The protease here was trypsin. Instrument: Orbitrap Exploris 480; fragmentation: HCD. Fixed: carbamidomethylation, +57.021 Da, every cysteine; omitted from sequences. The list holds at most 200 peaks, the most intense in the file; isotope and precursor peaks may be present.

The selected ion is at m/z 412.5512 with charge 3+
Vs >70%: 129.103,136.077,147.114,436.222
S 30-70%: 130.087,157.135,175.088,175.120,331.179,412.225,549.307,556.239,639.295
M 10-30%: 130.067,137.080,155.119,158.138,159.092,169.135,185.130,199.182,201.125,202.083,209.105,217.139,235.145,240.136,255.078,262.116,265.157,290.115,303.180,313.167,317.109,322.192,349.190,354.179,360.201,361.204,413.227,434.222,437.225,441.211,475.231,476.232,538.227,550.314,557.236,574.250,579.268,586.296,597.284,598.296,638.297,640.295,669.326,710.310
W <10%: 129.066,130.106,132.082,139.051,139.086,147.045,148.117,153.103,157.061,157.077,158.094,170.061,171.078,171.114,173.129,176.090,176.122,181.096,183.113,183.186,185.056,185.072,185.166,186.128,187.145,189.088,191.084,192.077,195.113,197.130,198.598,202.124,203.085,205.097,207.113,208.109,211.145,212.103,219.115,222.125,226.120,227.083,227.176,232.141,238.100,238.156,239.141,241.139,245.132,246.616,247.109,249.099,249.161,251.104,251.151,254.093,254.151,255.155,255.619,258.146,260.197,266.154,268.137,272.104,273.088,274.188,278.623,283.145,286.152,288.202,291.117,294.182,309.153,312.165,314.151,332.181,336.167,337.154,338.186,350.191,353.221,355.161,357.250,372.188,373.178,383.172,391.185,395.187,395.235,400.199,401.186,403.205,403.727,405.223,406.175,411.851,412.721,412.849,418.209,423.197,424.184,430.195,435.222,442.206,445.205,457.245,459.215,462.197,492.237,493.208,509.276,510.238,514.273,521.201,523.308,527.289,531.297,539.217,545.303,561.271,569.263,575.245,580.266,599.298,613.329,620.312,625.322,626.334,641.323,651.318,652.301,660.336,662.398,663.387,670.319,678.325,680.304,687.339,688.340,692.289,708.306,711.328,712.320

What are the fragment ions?
* 129.10 = y(1)-H2O
* 130.09 = y(1)-NH3
* 130.11 = y(1)-H2O M+1
* 147.11 = y(1)
* 148.12 = y(1) M+1
* 159.09 = imm. W
* 240.14 = b(2)-H2O
* 241.14 = b(2)-H2O M+1
* 258.15 = b(2)
* 266.15 = y(4)-H2O^2
* 278.62 = b(5)-H2O^2
* 317.11 = internal NSD
* 331.18 = y(2)-H2O
* 332.18 = y(2)-H2O M+1
* 349.19 = y(2)
* 350.19 = y(2) M+1
* 354.18 = b(3)-H2O
* 355.16 = b(3)-NH3
* 372.19 = b(3)
* 418.21 = y(3)-H2O
* 430.20 = internal NSDL
* 436.22 = y(3)
* 437.23 = y(3) M+1
* 441.21 = b(4)-H2O
* 445.21 = internal KNSD
* 531.30 = y(4)-H2O
* 549.31 = y(4)
* 550.31 = y(4) M+1
* 556.24 = b(5)-H2O
* 574.25 = b(5)
* 662.40 = y(5)
* 669.33 = b(6)-H2O
* 687.34 = b(6)
* 688.34 = b(6) M+1

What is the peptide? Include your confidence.
EKNSDLISW(+15.99)K [good, 90%]

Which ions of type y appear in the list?
y1, y2, y3, y4 and y5.

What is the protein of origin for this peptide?
Low molecular mass lipoprotein PBMHPC-21 (P09337), residues 144 to 153; it is shared, with other genes numbering 1.